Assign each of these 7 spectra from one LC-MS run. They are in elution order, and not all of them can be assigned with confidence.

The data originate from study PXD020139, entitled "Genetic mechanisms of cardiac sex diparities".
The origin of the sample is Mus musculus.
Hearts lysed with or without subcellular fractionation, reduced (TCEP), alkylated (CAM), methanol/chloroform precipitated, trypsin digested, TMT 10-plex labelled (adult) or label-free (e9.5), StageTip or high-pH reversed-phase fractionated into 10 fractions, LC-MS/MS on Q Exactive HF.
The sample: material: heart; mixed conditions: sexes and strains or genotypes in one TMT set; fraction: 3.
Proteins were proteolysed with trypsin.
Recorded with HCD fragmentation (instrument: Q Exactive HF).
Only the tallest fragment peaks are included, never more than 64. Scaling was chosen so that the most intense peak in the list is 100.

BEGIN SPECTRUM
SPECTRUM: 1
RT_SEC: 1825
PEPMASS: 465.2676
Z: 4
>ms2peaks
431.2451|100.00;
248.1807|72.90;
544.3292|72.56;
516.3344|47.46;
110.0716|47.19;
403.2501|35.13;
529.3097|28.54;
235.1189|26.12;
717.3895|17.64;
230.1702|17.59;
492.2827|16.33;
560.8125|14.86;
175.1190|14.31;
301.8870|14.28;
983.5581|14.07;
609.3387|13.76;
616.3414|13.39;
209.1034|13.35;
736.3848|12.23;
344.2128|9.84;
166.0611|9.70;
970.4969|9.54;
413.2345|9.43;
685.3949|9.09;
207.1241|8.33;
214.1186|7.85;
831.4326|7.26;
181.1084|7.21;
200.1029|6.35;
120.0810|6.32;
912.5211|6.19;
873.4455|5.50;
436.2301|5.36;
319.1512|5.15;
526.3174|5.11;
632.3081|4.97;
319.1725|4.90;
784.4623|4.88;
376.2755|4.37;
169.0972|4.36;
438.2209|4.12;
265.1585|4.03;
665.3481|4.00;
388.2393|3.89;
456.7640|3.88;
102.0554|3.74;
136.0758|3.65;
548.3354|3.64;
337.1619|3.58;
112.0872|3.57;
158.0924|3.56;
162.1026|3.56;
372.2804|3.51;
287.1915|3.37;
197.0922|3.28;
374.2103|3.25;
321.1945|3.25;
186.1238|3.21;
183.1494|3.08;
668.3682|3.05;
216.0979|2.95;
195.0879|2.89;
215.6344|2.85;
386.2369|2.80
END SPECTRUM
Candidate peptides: unknown

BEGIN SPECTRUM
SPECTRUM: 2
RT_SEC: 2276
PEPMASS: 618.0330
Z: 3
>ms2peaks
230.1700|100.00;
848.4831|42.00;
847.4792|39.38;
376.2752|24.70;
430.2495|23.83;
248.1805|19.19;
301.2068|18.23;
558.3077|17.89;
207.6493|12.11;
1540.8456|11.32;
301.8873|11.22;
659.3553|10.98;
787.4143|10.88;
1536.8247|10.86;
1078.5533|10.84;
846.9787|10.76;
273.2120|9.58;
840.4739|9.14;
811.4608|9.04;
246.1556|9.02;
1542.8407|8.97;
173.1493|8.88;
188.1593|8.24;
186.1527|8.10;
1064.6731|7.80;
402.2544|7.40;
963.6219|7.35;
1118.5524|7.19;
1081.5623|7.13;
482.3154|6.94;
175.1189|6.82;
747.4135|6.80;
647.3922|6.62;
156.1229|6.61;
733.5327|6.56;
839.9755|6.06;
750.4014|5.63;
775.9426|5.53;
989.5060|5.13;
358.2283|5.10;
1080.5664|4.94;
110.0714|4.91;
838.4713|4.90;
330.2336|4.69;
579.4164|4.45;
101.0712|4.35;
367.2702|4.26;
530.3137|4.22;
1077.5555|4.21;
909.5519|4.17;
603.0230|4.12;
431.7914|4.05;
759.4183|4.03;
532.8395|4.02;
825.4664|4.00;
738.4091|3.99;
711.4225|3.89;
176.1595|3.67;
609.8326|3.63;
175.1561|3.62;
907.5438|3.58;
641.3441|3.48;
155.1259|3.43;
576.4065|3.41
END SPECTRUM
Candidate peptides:
1. [TMT6plex]-AEQTQTTEK[TMT6plex]K[TMT6plex] isolated at M+1, secure
Intensity explained: 48%
Backbone bonds with an ion: 9 of 9
Fragment annotation:
m/z 101.0712: Imm-Q
m/z 230.1700: tag ion
m/z 273.2120: a1
m/z 301.2068: b1
m/z 367.2702: y2^2
m/z 376.2752: y1
m/z 402.2544: a2
m/z 430.2495: b2
m/z 431.7914: y3^2
m/z 482.3154: y4^2
m/z 530.3137: a3
m/z 532.8395: y5^2
m/z 558.3077: b3
m/z 641.3441: b4-H2O
m/z 647.3922: y7^2
m/z 659.3553: b4
m/z 711.4225: y8^2
m/z 733.5327: y2
m/z 738.4091: b9^2
m/z 759.4183: a5
m/z 775.9426: y9^2
m/z 787.4143: b5
m/z 963.6219: y4
m/z 989.5060: b7
m/z 1064.6731: y5
m/z 1118.5524: b8

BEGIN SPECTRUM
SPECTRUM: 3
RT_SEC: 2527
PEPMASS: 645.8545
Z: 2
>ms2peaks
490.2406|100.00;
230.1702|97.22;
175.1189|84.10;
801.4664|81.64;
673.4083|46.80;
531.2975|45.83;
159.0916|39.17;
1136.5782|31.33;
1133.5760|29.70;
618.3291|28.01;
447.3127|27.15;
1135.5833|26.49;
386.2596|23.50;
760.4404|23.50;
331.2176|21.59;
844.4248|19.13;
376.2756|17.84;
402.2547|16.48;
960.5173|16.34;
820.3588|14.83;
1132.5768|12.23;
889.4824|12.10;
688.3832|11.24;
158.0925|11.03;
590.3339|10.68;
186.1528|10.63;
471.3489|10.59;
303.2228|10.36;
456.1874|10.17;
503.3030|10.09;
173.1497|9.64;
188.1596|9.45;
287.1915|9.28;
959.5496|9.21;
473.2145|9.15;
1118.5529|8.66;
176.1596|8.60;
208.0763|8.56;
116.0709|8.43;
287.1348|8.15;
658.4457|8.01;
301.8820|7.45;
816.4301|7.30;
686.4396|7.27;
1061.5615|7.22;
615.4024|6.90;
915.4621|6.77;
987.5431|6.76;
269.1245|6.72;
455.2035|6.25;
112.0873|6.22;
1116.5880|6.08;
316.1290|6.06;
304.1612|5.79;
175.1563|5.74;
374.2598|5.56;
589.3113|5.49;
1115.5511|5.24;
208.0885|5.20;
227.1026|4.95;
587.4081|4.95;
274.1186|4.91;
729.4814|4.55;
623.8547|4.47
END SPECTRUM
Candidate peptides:
1. LK[TMT6plex]GSADWER, secure
Intensity explained: 46%
Backbone bonds with an ion: 7 of 8
Fragment annotation:
m/z 112.0873: Imm-R-NH3
m/z 158.0925: y1-NH3
m/z 159.0916: Imm-W
m/z 175.1189: y1
m/z 230.1702: tag ion
m/z 287.1348: y2-NH3
m/z 304.1612: y2
m/z 471.3489: b2
m/z 473.2145: y3-NH3
m/z 490.2406: y3
m/z 587.4081: a4
m/z 589.3113: y8^2
m/z 615.4024: b4
m/z 658.4457: a5
m/z 686.4396: b5
m/z 801.4664: b6
m/z 820.3588: y7
m/z 959.5496: a7
m/z 987.5431: b7
m/z 1116.5880: b8

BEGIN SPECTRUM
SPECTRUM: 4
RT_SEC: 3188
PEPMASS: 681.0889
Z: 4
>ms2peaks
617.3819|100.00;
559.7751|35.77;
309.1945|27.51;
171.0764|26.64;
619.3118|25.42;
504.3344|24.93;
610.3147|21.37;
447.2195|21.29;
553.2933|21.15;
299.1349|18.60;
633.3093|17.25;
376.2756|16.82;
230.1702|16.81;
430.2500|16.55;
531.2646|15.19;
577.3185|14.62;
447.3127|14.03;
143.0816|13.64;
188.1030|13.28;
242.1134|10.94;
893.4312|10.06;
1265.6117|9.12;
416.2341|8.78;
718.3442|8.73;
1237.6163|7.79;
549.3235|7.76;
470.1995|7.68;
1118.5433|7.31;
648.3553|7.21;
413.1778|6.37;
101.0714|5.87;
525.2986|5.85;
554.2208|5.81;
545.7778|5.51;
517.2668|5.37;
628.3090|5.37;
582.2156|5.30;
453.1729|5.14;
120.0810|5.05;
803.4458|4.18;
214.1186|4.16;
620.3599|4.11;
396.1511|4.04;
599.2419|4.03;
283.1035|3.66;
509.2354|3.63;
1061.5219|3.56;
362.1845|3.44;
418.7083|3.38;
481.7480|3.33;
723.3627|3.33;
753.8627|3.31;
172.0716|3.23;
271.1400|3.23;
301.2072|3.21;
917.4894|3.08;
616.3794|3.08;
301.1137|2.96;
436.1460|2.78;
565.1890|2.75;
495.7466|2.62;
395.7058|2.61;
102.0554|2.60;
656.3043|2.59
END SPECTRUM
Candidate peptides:
1. [TMT6plex]-GEHGP[Oxidation]P[Oxidation]GPAGFP[Oxidation]GAP[Oxidation]GQNGEP[Oxidation]GAK[TMT6plex], favoured
Fragment annotation:
m/z 101.0714: Imm-Q
m/z 102.0554: Imm-E
m/z 120.0810: Imm-F
m/z 143.0816: int. GP[Oxidation]-CO
m/z 171.0764: int. GP[Oxidation]
m/z 172.0716: int. NG
m/z 230.1702: tag ion
m/z 242.1134: int. P[Oxidation]GA
m/z 283.1035: int. NGE-H2O
m/z 299.1349: int. P[Oxidation]GQ
m/z 301.1137: int. NGE
m/z 309.1945: y4^2
m/z 362.1845: b5^2
m/z 376.2756: y1
m/z 413.1778: int. P[Oxidation]GQN
m/z 416.2341: b2
m/z 418.7083: b6^2
m/z 447.2195: b7^2
m/z 447.3127: y2
m/z 470.1995: int. P[Oxidation]GQNG
m/z 495.7466: b8^2
m/z 504.3344: y3
m/z 509.2354: int. P[Oxidation]P[Oxidation]GPAG
m/z 525.2986: a3
m/z 531.2646: b9^2
m/z 553.2933: b3
m/z 559.7751: b10^2
m/z 599.2419: int. P[Oxidation]GQNGE
m/z 610.3147: b4
m/z 617.3819: y4
m/z 633.3093: b11^2
m/z 718.3442: b13^2
m/z 723.3627: b5
m/z 753.8627: b14^2
m/z 803.4458: y6
m/z 893.4312: b7
m/z 917.4894: y7
m/z 1061.5219: b9
m/z 1118.5433: b10
m/z 1237.6163: a11
m/z 1265.6117: b11

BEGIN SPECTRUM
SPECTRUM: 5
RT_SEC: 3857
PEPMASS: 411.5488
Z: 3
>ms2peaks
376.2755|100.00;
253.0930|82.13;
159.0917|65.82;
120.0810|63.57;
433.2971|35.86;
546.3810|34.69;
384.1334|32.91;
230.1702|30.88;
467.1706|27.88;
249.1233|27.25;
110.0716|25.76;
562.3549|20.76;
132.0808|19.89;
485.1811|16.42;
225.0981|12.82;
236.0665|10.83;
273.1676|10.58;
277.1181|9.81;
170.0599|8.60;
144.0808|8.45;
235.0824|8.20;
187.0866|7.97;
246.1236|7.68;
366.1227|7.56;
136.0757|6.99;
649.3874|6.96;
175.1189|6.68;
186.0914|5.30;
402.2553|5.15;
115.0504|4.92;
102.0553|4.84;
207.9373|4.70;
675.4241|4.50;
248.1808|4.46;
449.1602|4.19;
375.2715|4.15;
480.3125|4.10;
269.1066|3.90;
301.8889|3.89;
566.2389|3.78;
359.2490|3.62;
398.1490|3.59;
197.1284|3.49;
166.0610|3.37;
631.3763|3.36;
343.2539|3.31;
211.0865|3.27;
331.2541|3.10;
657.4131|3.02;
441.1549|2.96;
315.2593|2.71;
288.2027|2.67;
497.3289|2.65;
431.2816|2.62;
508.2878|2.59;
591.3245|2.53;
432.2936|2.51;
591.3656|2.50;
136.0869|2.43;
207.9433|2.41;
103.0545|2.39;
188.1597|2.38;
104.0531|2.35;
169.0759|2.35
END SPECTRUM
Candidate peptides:
1. DHMTVSWK[TMT6plex], secure
Intensity explained: 57%
Backbone bonds with an ion: 6 of 7
Fragment annotation:
m/z 104.0531: Imm-M
m/z 110.0716: Imm-H
m/z 159.0917: Imm-W
m/z 225.0981: a2
m/z 230.1702: tag ion
m/z 235.0824: b2-H2O
m/z 253.0930: b2
m/z 269.1066: int. HM
m/z 273.1676: y2-NH3^2
m/z 359.2490: y1-NH3
m/z 366.1227: b3-H2O
m/z 376.2755: y1
m/z 384.1334: b3
m/z 467.1706: b4-H2O
m/z 485.1811: b4
m/z 562.3549: y2
m/z 566.2389: b5-H2O
m/z 631.3763: y3-H2O
m/z 649.3874: y3

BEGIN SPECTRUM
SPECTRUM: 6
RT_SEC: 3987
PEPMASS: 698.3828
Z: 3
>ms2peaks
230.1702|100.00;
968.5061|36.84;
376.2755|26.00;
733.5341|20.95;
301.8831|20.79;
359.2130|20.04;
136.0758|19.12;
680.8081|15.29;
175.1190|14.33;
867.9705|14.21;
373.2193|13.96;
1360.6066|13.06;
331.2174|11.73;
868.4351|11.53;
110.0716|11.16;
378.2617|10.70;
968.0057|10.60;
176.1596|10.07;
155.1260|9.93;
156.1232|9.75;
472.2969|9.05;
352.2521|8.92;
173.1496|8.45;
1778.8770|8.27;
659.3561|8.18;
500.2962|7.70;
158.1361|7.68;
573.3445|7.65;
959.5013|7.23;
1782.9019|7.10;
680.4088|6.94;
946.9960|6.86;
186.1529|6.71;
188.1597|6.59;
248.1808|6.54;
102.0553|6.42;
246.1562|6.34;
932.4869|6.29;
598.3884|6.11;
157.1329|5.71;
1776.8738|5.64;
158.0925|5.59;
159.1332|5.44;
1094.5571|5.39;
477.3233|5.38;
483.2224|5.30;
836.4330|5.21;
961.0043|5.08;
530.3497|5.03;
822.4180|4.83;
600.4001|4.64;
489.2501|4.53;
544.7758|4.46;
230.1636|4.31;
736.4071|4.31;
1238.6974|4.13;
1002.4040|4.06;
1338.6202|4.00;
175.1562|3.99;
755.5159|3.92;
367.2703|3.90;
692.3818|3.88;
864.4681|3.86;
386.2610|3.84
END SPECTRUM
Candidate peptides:
1. [TMT6plex]-ELTYQTEEDK[TMT6plex]K[TMT6plex] + a sodium ion in place of a proton (+21.982 Da) (site open), probable
Fragment annotation:
m/z 102.0553: Imm-E
m/z 136.0758: Imm-Y
m/z 230.1702: tag ion
m/z 331.2174: a1
m/z 359.2130: b1
m/z 367.2703: y2^2
m/z 376.2755: y1
m/z 472.2969: b2
m/z 500.2962: y4^2
m/z 573.3445: b3
m/z 692.3818: prec-H2O^3
m/z 733.5341: y2
m/z 736.4071: b4
m/z 864.4681: b5
m/z 867.9705: y10^2
m/z 1094.5571: b7
m/z 1360.6066: b9

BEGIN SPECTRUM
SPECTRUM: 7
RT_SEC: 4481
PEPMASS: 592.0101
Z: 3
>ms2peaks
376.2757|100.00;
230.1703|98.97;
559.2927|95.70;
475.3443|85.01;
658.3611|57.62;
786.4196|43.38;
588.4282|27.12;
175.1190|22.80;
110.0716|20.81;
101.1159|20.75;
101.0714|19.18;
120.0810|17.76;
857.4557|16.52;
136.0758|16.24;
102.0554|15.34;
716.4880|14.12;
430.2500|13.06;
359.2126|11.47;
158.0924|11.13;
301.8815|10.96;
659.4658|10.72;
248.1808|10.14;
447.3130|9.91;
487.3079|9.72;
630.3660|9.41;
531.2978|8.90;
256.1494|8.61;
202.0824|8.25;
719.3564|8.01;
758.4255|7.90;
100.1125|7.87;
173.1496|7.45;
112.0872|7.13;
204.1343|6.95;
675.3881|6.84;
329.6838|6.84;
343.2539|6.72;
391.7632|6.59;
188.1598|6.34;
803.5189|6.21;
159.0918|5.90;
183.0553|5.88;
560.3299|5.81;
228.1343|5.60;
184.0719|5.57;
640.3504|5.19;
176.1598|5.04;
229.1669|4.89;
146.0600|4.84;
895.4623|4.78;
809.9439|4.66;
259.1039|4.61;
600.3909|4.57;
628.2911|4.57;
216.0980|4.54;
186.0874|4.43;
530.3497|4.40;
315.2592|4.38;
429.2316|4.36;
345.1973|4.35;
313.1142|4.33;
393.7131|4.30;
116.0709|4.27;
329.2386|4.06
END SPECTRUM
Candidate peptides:
1. [TMT6plex]-EAEVQANSGAIVK[TMT6plex], secure
Intensity explained: 69%
Backbone bonds with an ion: 12 of 12
Peptide ends: one end was not made by the enzyme
Fragment annotation:
m/z 101.0714: Imm-Q
m/z 102.0554: Imm-E
m/z 158.0924: int. AN-CO
m/z 184.0719: int. NS-H2O
m/z 186.0874: int. AN
m/z 202.0824: int. NS
m/z 216.0980: int. SGA
m/z 228.1343: int. VQ
m/z 230.1703: tag ion
m/z 259.1039: int. NSG
m/z 359.2126: b1
m/z 376.2757: y1
m/z 430.2500: b2
m/z 475.3443: y2
m/z 531.2978: a3
m/z 559.2927: b3
m/z 588.4282: y3
m/z 630.3660: a4
m/z 640.3504: b4-H2O
m/z 658.3611: b4
m/z 659.4658: y4
m/z 716.4880: y5
m/z 758.4255: a5
m/z 786.4196: b5
m/z 803.5189: y6
m/z 857.4557: b6